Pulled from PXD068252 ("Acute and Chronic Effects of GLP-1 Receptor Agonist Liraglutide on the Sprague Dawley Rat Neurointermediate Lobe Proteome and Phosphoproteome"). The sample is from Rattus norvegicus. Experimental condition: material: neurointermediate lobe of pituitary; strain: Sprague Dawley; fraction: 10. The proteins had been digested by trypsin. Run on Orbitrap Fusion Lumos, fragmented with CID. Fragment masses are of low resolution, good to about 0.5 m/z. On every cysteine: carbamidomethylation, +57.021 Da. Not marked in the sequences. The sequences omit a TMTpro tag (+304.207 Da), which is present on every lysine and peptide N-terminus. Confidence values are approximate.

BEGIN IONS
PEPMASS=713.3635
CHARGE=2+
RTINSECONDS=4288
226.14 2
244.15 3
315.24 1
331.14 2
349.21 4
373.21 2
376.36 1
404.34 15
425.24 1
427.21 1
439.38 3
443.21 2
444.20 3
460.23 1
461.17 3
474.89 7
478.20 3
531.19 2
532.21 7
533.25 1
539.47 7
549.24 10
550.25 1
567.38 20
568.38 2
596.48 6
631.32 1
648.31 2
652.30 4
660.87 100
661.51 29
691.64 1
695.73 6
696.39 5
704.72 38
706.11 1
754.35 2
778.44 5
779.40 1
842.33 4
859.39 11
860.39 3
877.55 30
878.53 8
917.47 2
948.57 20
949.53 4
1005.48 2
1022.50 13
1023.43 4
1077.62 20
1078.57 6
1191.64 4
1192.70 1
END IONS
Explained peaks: 349.21: y3; 404.34: b1; 461.17: y4-NH3; 478.20: y4; 532.21: y5-NH3; 533.25: y5-NH3 isotope; 539.47: a2; 549.24: y5; 550.25: y5 isotope; 567.38: b2; 568.38: b2 isotope; 648.31: y6; 704.72: p-H2O^2+; 778.44: b4; 779.40: b4 isotope; 842.33: y8-NH3; 859.39: y8; 860.39: y8 isotope; 877.55: b5; 878.53: b5 isotope; 948.57: b6; 949.53: b6 isotope; 1005.48: y9-NH3; 1022.50: y9; 1023.43: y9 isotope; 1077.62: b7; 1078.57: b7 isotope; 1191.64: b8; 1192.70: b8 isotope
Interpretation: VYPNVAENES
Certainty: 99%
PTMs: only the fixed ones
Molecular formula: C56[13C]7H97N13[15N]2O22
Precursor mass error: +1.1 ppm
Explained intensity: 57%
Cleavages seen: 7 of 9
From protein: Pro-opiomelanocortin (Pomc, P01194)
Species: Rattus norvegicus
Observed mass: 1424.712 Da
Cleavage: one end was not made by the enzyme